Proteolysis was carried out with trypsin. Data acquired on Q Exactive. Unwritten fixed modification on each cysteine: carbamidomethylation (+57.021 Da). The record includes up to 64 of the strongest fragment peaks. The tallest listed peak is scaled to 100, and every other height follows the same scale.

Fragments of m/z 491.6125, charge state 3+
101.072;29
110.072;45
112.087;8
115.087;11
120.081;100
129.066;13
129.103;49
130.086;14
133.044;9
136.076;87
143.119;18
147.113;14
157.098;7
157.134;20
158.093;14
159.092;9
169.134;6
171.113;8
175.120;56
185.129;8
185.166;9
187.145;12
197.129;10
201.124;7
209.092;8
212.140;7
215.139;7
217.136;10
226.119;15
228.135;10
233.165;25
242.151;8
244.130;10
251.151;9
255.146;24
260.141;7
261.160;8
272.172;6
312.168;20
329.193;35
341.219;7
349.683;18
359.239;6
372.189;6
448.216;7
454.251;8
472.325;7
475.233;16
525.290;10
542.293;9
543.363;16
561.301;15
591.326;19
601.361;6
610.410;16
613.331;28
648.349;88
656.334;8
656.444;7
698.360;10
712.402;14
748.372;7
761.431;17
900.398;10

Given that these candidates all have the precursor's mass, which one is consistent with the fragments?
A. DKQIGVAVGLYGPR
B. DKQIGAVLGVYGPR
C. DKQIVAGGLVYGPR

Answer: B

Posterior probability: 99%
Peak identities: y1+ (175.120); y2+ (272.172); y3+ (329.193); y5+ (591.326); y6+ (648.349); y7+ (761.431); b2+ (244.130); b3+ (372.189); b5+ (542.293); b6+ (613.331); b7+ (712.402); y1-NH3+ (158.093); y2-NH3+ (255.146); y3-NH3+ (312.168); y4-NH3+ (475.233); b2-H2O+ (226.119); int. GA (129.066); int. GV-CO (129.103); int. IG-CO (143.119); int. GV (157.098); int. IG (171.113); int. GAV (228.135); int. QI (242.151); int. IGAV (341.219); imm Q (101.072); imm R-NH3 (112.087); imm Y (136.076)